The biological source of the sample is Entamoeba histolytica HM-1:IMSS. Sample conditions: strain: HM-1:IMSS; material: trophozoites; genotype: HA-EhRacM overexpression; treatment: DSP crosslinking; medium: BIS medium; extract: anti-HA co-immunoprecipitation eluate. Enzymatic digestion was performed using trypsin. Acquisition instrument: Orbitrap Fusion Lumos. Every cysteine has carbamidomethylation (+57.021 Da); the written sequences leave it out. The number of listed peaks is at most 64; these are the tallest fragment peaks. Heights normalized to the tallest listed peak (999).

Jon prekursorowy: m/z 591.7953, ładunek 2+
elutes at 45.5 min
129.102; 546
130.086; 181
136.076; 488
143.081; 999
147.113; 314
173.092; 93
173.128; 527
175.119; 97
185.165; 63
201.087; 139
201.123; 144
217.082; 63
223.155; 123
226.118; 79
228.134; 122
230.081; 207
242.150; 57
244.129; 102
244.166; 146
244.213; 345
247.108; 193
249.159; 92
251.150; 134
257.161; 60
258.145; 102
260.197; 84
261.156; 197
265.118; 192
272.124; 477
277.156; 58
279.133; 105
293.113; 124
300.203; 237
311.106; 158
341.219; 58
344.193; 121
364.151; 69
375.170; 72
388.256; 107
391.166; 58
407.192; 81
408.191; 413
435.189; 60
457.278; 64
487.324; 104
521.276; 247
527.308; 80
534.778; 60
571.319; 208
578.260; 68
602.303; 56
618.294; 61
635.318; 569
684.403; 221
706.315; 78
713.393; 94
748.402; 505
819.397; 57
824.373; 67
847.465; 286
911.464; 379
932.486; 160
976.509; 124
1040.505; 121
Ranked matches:
1) AAEYLNIM[Oxidation]NK (confident, 99%)
Elemental formula: C51H83N13O17S
Calculated mass: 1181.5751 Da
Precursor mass error: +0.8 ppm
Matched intensity: 67%
Organism: Entamoeba histolytica
Observed mass: 1181.576 Da
Peak identities:
ion	m/z
b_2	143.081
y_5	635.318
y_1-H2O	129.102
y_6	748.402
Y immonium	136.076
b_3	272.124
y_3	408.191
y_7	911.464
y_1	147.113
y_7-CH4SO	847.465
y_4	521.276
y_6-CH4SO	684.403
y_5-CH4SO	571.319
y_2	261.156
EY-CO internal	265.118
y_1-NH3	130.086
AE internal	201.087
EY internal	293.113
y_8-CH4SO	976.509
LN internal	228.134
y_3-CH4SO	344.193
y_8	1040.505
a_3	244.129
AE-CO internal	173.092
YL-CO internal	249.159
a_4	407.192
NIM[Oxidation] internal	375.170
AEY internal	364.151
y_4-CH4SO	457.278
y_5-NH3	618.294
b_4	435.189
y_3-NH3	391.166
YL internal	277.156
LNI internal	341.219